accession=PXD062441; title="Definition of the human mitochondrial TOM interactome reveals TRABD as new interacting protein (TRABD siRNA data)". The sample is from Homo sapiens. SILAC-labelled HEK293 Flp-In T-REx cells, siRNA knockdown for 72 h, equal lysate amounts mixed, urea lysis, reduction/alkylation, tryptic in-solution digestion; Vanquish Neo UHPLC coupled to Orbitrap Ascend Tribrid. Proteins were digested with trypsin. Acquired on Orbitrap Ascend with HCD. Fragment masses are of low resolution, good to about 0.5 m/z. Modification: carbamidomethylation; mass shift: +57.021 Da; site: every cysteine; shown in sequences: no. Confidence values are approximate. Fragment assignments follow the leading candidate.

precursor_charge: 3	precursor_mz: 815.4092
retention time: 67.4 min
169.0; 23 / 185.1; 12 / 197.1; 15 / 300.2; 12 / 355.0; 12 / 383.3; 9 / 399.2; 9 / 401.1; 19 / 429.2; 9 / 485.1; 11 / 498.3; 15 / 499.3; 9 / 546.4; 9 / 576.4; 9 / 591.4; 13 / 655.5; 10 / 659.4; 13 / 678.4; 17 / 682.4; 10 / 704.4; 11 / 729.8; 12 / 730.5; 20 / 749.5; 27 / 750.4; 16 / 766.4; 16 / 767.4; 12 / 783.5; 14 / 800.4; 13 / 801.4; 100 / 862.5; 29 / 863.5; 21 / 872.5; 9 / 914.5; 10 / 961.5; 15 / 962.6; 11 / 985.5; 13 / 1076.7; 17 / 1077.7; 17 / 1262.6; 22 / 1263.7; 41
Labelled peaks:
m/z 429.2: y4+
m/z 576.4: y5+
m/z 704.4: y7+
m/z 801.4: y8+
m/z 914.5: y9+
m/z 985.5: y10+
m/z 399.2: b4+
m/z 659.4: b6+
m/z 730.5: b14++
m/z 185.1: a2+
m/z 300.2: a3+
ID: VLDALFPCVQGGTTAIPGAFGCGK(+8)
Assignment confidence: 0.90
Competing matches: nothing close
Intensity explained: 32%; Cleavages seen: 8 of 23; From protein: V-type proton ATPase catalytic subunit A (ATP6V1A, P38606); Position in protein: 233-256; Measured neutral mass: 2443.206 Da